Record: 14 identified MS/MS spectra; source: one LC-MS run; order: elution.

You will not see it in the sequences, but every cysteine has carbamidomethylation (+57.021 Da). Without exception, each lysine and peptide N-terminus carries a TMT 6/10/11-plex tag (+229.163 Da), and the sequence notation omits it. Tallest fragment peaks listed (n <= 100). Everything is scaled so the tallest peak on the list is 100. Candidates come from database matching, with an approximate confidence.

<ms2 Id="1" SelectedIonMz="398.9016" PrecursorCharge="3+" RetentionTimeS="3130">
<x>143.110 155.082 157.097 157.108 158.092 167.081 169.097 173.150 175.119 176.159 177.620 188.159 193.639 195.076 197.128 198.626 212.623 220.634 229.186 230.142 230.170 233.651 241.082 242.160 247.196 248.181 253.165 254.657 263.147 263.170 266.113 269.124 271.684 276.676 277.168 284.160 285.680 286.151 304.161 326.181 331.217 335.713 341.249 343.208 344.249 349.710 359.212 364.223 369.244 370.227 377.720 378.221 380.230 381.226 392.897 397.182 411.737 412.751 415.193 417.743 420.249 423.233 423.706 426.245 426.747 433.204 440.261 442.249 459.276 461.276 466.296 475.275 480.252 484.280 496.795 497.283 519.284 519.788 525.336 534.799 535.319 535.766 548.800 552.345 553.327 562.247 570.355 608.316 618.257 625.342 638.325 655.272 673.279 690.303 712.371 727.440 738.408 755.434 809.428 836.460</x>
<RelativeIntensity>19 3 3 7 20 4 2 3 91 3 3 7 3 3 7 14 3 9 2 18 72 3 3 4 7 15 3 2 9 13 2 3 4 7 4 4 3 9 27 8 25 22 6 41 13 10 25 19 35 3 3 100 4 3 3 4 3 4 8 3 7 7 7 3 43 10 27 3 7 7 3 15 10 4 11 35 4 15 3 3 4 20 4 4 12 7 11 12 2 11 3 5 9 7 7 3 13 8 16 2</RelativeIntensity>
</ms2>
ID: RPSQGPPAR (prob. 99%)
Marked peaks:
155.082,internal GP
157.108,y1-H2O
158.092,y1-NH3
169.097,internal PA
175.119,y1
193.639,b1^2
220.634,y4^2
230.170,cleaved tag
233.651,b2-NH3^2
276.676,b3-H2O^2
277.168,b3-NH3^2
285.680,b3^2
326.181,y3-NH3
343.208,y3
349.710,b4^2
378.221,b5^2
392.897,precursor-H2O^3
417.743,b6-H2O^2
423.233,y4-NH3
426.747,b6^2
440.261,y4
466.296,b2-NH3
475.275,b7^2
480.252,y5-NH3
497.283,y5
552.345,b3-H2O
553.327,b3-NH3
570.355,b3
608.316,y6-NH3
625.342,y6
712.371,y7
727.440,a5
738.408,b5-NH3
755.434,b5
809.428,y8

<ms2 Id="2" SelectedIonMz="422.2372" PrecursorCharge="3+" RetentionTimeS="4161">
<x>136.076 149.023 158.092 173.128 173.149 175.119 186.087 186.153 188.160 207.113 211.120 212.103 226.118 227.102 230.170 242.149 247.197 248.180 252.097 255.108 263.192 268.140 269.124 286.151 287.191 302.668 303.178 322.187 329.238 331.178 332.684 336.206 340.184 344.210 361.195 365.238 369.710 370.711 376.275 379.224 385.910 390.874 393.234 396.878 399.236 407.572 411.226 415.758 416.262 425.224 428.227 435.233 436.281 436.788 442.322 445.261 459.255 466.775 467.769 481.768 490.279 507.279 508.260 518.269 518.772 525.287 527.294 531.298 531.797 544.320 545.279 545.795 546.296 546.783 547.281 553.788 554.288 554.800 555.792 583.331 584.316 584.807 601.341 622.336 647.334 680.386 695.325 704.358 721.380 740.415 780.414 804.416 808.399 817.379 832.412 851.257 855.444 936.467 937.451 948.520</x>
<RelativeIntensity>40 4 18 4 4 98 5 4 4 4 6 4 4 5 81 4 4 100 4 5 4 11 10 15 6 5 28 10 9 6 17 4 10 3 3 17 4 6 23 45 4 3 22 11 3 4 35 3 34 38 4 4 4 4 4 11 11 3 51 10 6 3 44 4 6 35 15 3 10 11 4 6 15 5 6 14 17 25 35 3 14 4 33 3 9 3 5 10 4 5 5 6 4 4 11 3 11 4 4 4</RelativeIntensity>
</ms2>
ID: YDRGQLQR (prob. 99%)
Marked peaks:
136.076,Y immonium
158.092,y1-NH3
175.119,y1
186.087,internal GQ
230.170,cleaved tag
242.149,internal QL
286.151,y2-NH3
303.178,y2
332.684,b3^2
361.195,b4^2
365.238,a1
370.711,y6-NH3^2
379.224,y6^2
393.234,b1
399.236,y3-NH3
416.262,y3
425.224,b5^2
428.227,y7-NH3^2
481.768,b6^2
508.260,b2
527.294,y4-NH3
544.320,y4
545.795,b7^2
584.316,y5-NH3
601.341,y5
647.334,b3-NH3
704.358,b4-NH3
721.380,b4
740.415,y6-NH3
832.412,b5-NH3
855.444,y7-NH3

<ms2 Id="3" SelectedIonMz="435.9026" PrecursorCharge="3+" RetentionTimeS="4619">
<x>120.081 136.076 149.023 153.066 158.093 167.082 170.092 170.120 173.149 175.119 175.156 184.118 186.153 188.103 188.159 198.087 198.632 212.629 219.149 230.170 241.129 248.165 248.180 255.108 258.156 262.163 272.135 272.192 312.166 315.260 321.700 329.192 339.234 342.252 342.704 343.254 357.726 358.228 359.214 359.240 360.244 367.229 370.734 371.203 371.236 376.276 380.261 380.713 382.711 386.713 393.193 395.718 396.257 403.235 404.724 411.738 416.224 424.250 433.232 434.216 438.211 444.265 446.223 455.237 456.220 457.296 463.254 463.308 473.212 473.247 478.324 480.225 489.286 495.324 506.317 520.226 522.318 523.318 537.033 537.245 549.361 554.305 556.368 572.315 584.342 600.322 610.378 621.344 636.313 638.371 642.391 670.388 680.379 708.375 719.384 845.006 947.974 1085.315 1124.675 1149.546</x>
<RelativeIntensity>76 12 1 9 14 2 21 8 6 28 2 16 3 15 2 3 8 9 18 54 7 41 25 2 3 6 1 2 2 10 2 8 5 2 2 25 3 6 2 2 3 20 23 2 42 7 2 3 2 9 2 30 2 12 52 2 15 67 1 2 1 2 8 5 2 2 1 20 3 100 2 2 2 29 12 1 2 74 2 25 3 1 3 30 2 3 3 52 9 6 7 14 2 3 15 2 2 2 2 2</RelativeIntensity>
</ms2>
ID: HGVFVGSAM[+15.9949]R (prob. 99%)
Marked peaks:
120.081,F immonium
153.066,y2-NH3^2
158.093,y1-NH3
175.119,y1
184.118,b1^2
212.629,b2^2
230.170,cleaved tag
258.156,y2-CH4SO
262.163,b3^2
329.192,y3-CH4SO
339.234,a1
367.229,b1
393.193,y3
396.257,a2
403.235,internal GVFV
416.224,y4-CH4SO
424.250,b2
473.247,y5-CH4SO
480.225,y4
495.324,a3
523.318,b3
537.245,y5
572.315,y6-CH4SO
636.313,y6
642.391,a4
670.388,b4
719.384,y7-CH4SO

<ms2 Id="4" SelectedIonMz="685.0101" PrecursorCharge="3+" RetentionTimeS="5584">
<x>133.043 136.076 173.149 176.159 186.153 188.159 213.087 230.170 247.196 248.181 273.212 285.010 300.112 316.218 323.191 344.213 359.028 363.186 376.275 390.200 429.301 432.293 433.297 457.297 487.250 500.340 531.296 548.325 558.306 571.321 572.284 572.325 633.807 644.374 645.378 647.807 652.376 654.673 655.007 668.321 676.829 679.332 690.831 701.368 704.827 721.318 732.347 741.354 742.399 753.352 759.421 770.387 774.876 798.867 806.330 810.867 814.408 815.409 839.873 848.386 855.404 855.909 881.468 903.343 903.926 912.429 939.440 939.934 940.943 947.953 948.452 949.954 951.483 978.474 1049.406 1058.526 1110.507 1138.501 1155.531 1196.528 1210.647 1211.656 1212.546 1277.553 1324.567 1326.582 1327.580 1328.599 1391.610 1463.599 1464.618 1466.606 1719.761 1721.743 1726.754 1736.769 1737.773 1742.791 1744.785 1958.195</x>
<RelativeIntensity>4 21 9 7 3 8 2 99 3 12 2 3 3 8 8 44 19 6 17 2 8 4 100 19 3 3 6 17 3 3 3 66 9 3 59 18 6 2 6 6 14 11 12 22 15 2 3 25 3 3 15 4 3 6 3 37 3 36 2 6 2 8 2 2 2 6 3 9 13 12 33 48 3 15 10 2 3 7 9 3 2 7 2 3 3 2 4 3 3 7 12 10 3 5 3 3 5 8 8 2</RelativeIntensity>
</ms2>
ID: NLDENYCRNPDGK (prob. 99%)
Marked peaks:
133.043,C(cam) immonium
136.076,Y immonium
213.087,internal PD
230.170,cleaved tag
316.218,a1
323.191,y4^2
344.213,b1
376.275,y1
429.301,a2
433.297,y2
457.297,b2
531.296,y3-NH3
548.325,y3
572.325,b3
645.378,y4
647.807,b8^2
668.321,y9-NH3^2
676.829,y9^2
679.332,precursor-NH3^3
701.368,b4
704.827,b9^2
732.347,y10-H2O^2
741.354,y10^2
742.399,y5-NH3
753.352,b10^2
759.421,y5
798.867,y11^2
810.867,b11^2
815.409,b5
855.404,y12^2
978.474,b6
1058.526,y7-NH3
1110.507,a7
1138.501,b7
1391.610,b9-NH3

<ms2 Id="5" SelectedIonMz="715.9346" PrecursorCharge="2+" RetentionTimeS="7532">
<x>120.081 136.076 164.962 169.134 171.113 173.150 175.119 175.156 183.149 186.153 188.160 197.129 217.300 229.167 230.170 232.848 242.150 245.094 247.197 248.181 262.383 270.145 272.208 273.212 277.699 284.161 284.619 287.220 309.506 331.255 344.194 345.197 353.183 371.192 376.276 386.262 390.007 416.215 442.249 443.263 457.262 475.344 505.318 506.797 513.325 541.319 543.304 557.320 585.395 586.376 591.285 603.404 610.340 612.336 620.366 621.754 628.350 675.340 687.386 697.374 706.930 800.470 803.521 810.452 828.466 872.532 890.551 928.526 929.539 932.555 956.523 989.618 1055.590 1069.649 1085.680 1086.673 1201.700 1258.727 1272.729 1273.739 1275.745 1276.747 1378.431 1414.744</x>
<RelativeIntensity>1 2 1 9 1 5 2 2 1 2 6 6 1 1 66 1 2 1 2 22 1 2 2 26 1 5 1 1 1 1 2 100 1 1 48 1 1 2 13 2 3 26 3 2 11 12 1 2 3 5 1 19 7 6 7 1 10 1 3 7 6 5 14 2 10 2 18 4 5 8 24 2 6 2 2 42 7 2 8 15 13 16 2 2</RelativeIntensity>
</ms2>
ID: DPVSSLQVK (prob. 99%)
Marked peaks:
169.134,internal PV-CO
197.129,internal PV
230.170,cleaved tag
242.150,internal LQ
284.161,internal PVS
345.197,b1
371.192,internal PVSS
376.276,y1
416.215,internal SSLQ
442.249,b2
475.344,y2
513.325,a3
541.319,b3
585.395,y3-H2O
586.376,y3-NH3
603.404,y3
610.340,b4-H2O
612.336,internal PVSSLQ
628.350,b4
697.374,b5-H2O
706.930,precursor-H2O^2
800.470,a6
803.521,y5
810.452,b6-H2O
828.466,b6
872.532,y6-H2O
890.551,y6
928.526,a7
956.523,b7
989.618,y7
1055.590,b8
1069.649,y8-NH3
1086.673,y8

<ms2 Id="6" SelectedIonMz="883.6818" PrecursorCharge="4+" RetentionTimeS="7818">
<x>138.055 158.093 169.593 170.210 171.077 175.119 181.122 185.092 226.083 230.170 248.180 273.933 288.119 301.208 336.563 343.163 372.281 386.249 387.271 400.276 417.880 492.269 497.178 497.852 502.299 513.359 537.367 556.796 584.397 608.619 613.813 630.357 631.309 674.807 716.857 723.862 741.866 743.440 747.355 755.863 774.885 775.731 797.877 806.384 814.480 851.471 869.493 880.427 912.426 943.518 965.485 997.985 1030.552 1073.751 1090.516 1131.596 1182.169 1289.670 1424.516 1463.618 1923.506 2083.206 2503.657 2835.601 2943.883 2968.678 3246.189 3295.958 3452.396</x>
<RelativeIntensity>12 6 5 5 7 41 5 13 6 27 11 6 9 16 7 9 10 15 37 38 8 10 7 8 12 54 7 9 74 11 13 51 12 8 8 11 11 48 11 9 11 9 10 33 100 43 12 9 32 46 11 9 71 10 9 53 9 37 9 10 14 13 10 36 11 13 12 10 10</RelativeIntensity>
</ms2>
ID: AVLASM[+15.9949]DNENM[+15.9949]HTPDIGGQGTTSEAIQDVIR (prob. 90%)
Marked peaks:
158.093,y1-NH3
175.119,y1
230.170,cleaved tag
288.119,internal SEA
301.208,b1
343.163,internal QDV
372.281,a2
387.271,y3
400.276,b2
502.299,y4
513.359,b3
584.397,b4
630.357,y5
743.440,y6
814.480,y7
869.493,b7-CH4SO
943.518,y8
1030.552,y9
1131.596,y10
1289.670,y12

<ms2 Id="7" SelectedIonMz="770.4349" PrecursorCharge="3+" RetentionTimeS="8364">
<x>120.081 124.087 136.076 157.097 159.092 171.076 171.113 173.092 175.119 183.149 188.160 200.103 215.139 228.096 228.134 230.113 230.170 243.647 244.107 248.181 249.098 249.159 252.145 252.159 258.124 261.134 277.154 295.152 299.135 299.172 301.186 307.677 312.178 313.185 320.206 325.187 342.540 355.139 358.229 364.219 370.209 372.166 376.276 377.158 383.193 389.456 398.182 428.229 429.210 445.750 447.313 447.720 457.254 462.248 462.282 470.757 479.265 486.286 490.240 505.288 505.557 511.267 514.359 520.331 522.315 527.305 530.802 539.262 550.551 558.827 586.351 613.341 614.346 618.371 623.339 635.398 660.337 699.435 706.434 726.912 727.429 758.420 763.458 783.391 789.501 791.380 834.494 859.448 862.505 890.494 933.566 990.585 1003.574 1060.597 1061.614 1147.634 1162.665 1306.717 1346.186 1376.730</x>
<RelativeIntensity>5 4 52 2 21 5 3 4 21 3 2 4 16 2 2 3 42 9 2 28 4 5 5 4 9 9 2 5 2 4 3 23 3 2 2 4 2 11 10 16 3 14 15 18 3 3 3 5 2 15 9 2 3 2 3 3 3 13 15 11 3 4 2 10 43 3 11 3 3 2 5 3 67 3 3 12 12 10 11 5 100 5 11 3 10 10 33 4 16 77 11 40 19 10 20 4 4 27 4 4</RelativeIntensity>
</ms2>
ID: QQQLYIGSTAGVAQLPLHR (prob. 99%)
Marked peaks:
136.076,Y immonium
157.097,internal GV
171.113,internal IG
173.092,internal TA
175.119,y1
200.103,internal AQ
228.134,internal AGV
230.113,internal TAG
230.170,cleaved tag
249.159,internal LY-CO
277.154,internal LY
295.152,y2-NH3
299.172,internal VAQ
312.178,y2
313.185,internal AQL
358.229,b1
370.209,internal QQL
486.286,b2
505.288,y4-NH3
522.315,y4
586.351,a3
614.346,b3
618.371,y5-NH3
635.398,y5
699.435,a4
727.429,b4
763.458,y6
834.494,y7
890.494,b5
933.566,y8
990.585,y9
1003.574,b6
1060.597,b7
1061.614,y10
1147.634,b8
1162.665,y11
1306.717,y13
1376.730,b11

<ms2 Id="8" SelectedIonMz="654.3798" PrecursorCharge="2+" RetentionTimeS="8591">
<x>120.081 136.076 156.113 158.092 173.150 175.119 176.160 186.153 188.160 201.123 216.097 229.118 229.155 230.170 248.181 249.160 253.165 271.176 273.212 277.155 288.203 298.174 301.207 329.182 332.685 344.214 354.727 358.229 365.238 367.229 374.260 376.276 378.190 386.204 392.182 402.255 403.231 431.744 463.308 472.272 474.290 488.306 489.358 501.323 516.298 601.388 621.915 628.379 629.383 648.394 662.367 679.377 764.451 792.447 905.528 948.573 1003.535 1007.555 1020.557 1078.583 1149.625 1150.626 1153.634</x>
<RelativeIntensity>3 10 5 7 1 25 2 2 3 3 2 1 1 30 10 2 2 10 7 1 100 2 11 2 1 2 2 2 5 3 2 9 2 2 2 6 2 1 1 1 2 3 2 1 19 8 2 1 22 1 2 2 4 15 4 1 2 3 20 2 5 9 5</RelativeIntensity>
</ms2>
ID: ATNLYLDLR (prob. 99%)
Marked peaks:
136.076,Y immonium
158.092,y1-NH3
175.119,y1
201.123,internal LD-CO
216.097,internal TN
229.118,internal LD
230.170,cleaved tag
249.160,internal LY-CO
271.176,y2-NH3
273.212,a1
277.155,internal LY
288.203,y2
301.207,b1
329.182,internal TNL
374.260,a2
386.204,y3-NH3
392.182,internal YLD
402.255,b2
403.231,y3
488.306,a3
516.298,b3
601.388,a4
629.383,b4
679.377,y5
764.451,a5
792.447,b5
905.528,b6
1003.535,b7-NH3
1007.555,y8
1020.557,b7

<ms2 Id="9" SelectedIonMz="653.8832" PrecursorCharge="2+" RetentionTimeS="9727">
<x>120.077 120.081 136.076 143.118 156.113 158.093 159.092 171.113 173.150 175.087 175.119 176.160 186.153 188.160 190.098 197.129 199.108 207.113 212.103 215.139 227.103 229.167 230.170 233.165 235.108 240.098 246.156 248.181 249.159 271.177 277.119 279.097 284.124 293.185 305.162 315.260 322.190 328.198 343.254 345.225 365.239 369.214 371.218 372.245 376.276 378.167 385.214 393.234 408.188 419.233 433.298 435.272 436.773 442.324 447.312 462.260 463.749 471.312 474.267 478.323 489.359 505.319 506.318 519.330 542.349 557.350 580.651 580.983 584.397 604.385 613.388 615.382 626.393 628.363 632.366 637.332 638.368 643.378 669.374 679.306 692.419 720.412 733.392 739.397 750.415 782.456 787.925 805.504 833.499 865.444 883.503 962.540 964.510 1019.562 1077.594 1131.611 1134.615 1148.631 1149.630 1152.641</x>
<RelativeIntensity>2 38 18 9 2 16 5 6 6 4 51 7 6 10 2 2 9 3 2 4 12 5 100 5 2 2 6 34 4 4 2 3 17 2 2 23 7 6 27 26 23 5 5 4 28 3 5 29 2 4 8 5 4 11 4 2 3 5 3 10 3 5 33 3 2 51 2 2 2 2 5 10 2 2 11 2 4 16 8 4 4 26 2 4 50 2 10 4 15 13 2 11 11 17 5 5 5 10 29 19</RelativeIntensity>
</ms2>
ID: LVDYLEGIR (prob. 99%)
Marked peaks:
136.076,Y immonium
158.093,y1-NH3
175.119,y1
230.170,cleaved tag
271.177,y2-NH3
315.260,a1
328.198,y3-NH3
343.254,b1
345.225,y3
378.167,internal VDY
442.324,b2
474.267,y4
557.350,b3
692.419,a4
720.412,b4
733.392,y6-NH3
750.415,y6
805.504,a5
833.499,b5
865.444,y7
962.540,b6
964.510,y8
1019.562,b7

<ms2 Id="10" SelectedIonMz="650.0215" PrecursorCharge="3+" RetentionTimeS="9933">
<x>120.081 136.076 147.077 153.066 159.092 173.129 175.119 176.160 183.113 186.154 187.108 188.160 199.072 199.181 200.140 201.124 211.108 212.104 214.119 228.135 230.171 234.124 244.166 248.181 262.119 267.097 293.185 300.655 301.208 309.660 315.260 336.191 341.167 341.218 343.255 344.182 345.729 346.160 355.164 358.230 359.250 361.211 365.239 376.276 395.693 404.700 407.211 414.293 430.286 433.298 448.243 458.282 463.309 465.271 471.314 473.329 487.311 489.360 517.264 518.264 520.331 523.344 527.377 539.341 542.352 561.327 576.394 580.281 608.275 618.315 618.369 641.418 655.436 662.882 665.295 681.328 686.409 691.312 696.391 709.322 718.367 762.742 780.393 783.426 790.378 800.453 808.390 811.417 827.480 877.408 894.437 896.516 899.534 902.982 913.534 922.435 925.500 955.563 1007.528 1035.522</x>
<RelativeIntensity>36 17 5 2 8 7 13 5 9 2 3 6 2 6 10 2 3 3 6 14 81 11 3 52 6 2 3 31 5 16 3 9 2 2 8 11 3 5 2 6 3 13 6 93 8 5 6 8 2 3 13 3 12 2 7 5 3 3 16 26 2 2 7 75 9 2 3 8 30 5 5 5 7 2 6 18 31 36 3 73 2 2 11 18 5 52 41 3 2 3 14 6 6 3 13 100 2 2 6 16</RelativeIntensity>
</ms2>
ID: MSCTVNLLNFYK (prob. 99%)
Marked peaks:
120.081,F immonium
136.076,Y immonium
173.129,internal TV-CO
183.113,internal TV-H2O
200.140,internal NL-CO
201.124,internal TV
214.119,internal VN
228.135,internal NL
230.171,cleaved tag
234.124,internal NF-CO
262.119,internal NF
341.218,internal NLL
359.250,y1-NH3
361.211,b1
376.276,y1
448.243,b2
539.341,y2
580.281,a3
608.275,b3
681.328,a4
686.409,y3
691.312,b4-H2O
709.322,b4
780.393,a5
783.426,y4-NH3
790.378,b5-H2O
800.453,y4
808.390,b5
894.437,a6
896.516,y5-NH3
913.534,y5
922.435,b6
1007.528,a7
1035.522,b7

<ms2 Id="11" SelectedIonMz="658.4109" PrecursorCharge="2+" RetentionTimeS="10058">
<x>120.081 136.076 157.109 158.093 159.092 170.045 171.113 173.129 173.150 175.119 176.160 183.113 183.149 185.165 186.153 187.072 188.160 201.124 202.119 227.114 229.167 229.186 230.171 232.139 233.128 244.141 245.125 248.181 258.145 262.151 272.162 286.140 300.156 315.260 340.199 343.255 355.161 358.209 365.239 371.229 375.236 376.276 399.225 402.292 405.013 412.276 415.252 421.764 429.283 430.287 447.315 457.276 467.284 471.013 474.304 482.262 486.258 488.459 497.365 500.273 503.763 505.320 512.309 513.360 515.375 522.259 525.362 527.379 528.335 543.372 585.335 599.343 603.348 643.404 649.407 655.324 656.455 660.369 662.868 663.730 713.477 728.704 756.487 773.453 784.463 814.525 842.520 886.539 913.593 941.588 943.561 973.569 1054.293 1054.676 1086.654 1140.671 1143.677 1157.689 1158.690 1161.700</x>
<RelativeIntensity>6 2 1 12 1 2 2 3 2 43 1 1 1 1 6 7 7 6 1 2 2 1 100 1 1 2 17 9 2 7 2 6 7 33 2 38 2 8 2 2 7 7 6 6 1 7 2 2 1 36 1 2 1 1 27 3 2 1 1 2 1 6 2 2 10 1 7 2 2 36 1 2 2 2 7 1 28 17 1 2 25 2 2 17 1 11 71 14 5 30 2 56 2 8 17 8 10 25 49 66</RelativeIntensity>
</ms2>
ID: LSIIGEVLSR (prob. 99%)
Marked peaks:
157.109,y1-H2O
158.093,y1-NH3
171.113,internal IG
173.129,internal SI-CO
175.119,y1
183.113,internal SI-H2O
187.072,internal GE
201.124,internal SI
230.171,cleaved tag
244.141,y2-H2O
245.125,y2-NH3
262.151,y2
286.140,internal GEV
300.156,internal IGE
315.260,a1
343.255,b1
358.209,y3-NH3
371.229,internal SIIG
375.236,y3
399.225,internal IGEV
402.292,a2
412.276,b2-H2O
430.287,b2
457.276,y4-NH3
474.304,y4
515.375,a3
525.362,b3-H2O
543.372,b3
585.335,y5-H2O
603.348,y5
649.407,precursor-H2O^2
656.455,b4
660.369,y6
713.477,b5
773.453,y7
814.525,a6
842.520,b6
886.539,y8
913.593,a7
941.588,b7
973.569,y9
1054.676,b8

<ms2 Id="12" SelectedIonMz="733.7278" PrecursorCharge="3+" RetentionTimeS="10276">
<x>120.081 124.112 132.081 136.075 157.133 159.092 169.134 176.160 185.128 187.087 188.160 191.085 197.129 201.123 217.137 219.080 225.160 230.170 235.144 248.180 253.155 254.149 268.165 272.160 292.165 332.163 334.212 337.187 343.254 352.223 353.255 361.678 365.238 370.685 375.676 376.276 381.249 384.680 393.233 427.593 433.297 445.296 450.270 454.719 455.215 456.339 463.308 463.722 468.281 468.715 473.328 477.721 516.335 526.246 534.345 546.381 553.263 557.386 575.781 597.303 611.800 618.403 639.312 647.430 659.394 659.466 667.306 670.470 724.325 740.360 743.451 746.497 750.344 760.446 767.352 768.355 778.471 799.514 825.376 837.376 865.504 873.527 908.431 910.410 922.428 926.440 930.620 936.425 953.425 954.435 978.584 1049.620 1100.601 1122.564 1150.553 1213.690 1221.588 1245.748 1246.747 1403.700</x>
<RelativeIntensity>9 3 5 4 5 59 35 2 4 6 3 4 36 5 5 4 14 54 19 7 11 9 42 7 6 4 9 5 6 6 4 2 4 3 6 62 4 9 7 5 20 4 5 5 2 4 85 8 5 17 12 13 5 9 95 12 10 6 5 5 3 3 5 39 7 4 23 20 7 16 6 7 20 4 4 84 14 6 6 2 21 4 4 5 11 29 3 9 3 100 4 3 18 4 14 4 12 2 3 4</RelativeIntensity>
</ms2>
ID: YCNTWPVAISMLASK (prob. 99%)
Marked peaks:
136.075,Y immonium
157.133,internal AI-CO
159.092,W immonium
169.134,internal PV-CO
185.128,internal AI
191.085,internal SM-CO
197.129,internal PV
201.123,internal IS
219.080,internal SM
230.170,cleaved tag
254.149,internal AIS-H2O
268.165,internal PVA
272.160,internal AIS
332.163,internal ISM
365.238,a1
376.276,y1
381.249,internal PVAI
393.233,b1
445.296,y2-H2O
463.308,y2
468.281,internal PVAIS
516.335,y3-H2O
534.345,y3
553.263,b2
639.312,a3
647.430,y4
667.306,b3
740.360,a4
750.344,b4-H2O
768.355,b4
778.471,y5
865.504,y6
926.440,a5
936.425,b5-H2O
954.435,b5
978.584,y7
1049.620,y8
1122.564,a7
1150.553,b7
1221.588,b8
1245.748,y10
1403.700,b10-H2O

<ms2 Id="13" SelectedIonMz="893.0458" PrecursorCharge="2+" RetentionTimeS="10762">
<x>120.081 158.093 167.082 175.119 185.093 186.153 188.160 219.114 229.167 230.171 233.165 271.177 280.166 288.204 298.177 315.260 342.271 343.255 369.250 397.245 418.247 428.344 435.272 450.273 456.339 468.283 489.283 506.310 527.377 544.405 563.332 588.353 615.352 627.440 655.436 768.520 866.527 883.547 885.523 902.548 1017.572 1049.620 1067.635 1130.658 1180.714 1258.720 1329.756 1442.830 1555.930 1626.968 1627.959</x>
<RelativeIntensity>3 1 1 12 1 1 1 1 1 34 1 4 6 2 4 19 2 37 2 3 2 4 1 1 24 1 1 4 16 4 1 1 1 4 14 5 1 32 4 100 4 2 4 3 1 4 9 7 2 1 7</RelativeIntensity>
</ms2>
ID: LLAQLDPSLVAFLR (prob. 99%)
Marked peaks:
120.081,F immonium
158.093,y1-NH3
167.082,internal PS-H2O
175.119,y1
185.093,internal PS
219.114,internal AF
230.171,cleaved tag
271.177,y2-NH3
280.166,internal PSL-H2O
288.204,y2
298.177,internal PSL
315.260,a1
343.255,b1
397.245,internal PSLV
418.247,y3-NH3
428.344,a2
435.272,y3
456.339,b2
468.283,internal PSLVA
489.283,y4-NH3
506.310,y4
527.377,b3
588.353,y5-NH3
615.352,internal PSLVAF
627.440,a4
655.436,b4
768.520,b5
866.527,b6-NH3
883.547,b6
885.523,y8-NH3
902.548,y8
1017.572,y9
1049.620,b8-H2O
1067.635,b8
1130.658,y10
1180.714,b9
1258.720,y11
1329.756,y12
1442.830,y13

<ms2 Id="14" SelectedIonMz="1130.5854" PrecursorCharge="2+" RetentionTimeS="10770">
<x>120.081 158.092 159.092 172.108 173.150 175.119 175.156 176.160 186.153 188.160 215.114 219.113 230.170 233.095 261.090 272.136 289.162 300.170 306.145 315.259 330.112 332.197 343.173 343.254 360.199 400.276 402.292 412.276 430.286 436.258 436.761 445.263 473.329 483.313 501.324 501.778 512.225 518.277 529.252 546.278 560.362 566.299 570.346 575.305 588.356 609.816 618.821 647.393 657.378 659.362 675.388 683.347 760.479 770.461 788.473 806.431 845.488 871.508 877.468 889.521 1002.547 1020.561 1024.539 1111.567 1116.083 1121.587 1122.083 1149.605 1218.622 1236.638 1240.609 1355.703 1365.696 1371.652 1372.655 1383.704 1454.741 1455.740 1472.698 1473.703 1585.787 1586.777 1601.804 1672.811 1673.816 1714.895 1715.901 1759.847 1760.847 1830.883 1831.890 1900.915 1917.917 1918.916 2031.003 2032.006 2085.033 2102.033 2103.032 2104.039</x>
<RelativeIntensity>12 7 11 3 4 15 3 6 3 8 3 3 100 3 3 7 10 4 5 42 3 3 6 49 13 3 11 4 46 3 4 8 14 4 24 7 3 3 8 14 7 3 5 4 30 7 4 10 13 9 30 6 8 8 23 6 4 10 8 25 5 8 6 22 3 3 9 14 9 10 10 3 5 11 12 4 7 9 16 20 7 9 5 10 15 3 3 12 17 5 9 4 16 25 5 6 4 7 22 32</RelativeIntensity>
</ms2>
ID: LSASSLTMESFAFLWAGGR (prob. 99%)
Marked peaks:
120.081,F immonium
158.092,y1-NH3
159.092,W immonium
175.119,y1
215.114,y2-NH3
219.113,internal FA
230.170,cleaved tag
233.095,internal TM
261.090,internal ME
272.136,y3-NH3
289.162,y3
300.170,internal LW
306.145,internal SFA
315.259,a1
332.197,internal AFL
343.173,y4-NH3
343.254,b1
360.199,y4
402.292,a2
412.276,b2-H2O
430.286,b2
473.329,a3
483.313,b3-H2O
501.324,b3
518.277,internal AFLW
529.252,y5-NH3
546.278,y5
560.362,a4
570.346,b4-H2O
588.356,b4
647.393,a5
657.378,b5-H2O
659.362,y6
675.388,b5
760.479,a6
770.461,b6-H2O
788.473,b6
806.431,y7
871.508,b7-H2O
877.468,y8
889.521,b7
1002.547,b8-H2O
1020.561,b8
1024.539,y9
1111.567,y10
1121.587,precursor-H2O^2
1149.605,b9
1218.622,b10-H2O
1236.638,b10
1240.609,y11
1355.703,a11
1365.696,b11-H2O
1371.652,y12
1372.655,y12 isotope
1383.704,b11
1454.741,b12
1455.740,b12 isotope
1472.698,y13
1473.703,y13 isotope
1585.787,y14
1586.777,y14 isotope
1601.804,b13
1672.811,y15
1673.816,y15 isotope
1714.895,b14
1715.901,b14 isotope
1759.847,y16
1760.847,y16 isotope
1830.883,y17
1831.890,y17 isotope
1917.917,y18
1918.916,y18 isotope

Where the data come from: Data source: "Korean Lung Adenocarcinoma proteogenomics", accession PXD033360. The specimen is from Homo sapiens. Sample details: material: lung tissue; clinical group: never-smoker lung adenocarcinoma without EGFR or ALK alteration; extract: tryptic peptides, high-pH reversed-phase fraction, global proteome; fraction: 3. Proteins were cut into peptides with trypsin. Mass spectrometer: Q Exactive. Fragmentation method: HCD.